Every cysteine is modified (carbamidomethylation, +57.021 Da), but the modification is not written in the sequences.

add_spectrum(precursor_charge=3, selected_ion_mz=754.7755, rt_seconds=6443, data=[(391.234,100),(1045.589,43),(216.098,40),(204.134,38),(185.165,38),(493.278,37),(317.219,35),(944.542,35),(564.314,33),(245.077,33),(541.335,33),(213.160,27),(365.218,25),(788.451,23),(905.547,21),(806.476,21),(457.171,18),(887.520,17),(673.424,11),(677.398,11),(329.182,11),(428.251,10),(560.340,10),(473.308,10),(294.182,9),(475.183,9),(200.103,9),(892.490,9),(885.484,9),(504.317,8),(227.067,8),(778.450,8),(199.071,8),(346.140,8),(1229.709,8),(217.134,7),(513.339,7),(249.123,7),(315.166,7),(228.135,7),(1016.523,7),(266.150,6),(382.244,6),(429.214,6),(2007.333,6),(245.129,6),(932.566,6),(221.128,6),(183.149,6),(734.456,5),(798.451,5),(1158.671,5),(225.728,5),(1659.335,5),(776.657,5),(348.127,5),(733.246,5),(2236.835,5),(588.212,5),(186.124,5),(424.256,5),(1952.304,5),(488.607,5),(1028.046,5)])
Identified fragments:
185.17,a2+
186.12,y2-H2O+
200.10,QA internal
204.13,y2+
213.16,b2+
216.10,SQ internal
228.14,VQ internal
266.15,PPA internal
315.17,VSQ internal
317.22,y3+
329.18,SQL internal
365.22,PPAV internal
428.25,b4+
473.31,y5+
493.28,PPAVQ internal
513.34,a5+
541.34,b5+
560.34,y6+
564.31,PPAVQA internal
673.42,y7+
788.45,y8+
806.48,b8+
887.52,y9+
905.55,b9+
944.54,y10+
1045.59,y11+
1158.67,y12+
1229.71,y13+
Candidates:
1. LVSQLPPAVQALTGVDLSGVLGK: 0.99
PTMs: none; Molecular formula: C102H176N26O31; Theoretical neutral mass: 2261.2995 Da; Matched intensity: 61%; Cleavages seen: 16 of 22; Neutral mass: 2261.305 Da; Residues the ladder does not order: L1-V2, S3-Q4, P6-A8, G19-V20, G22-K23

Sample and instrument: Digestion: trypsin. What were the spectra measured on? Q Exactive.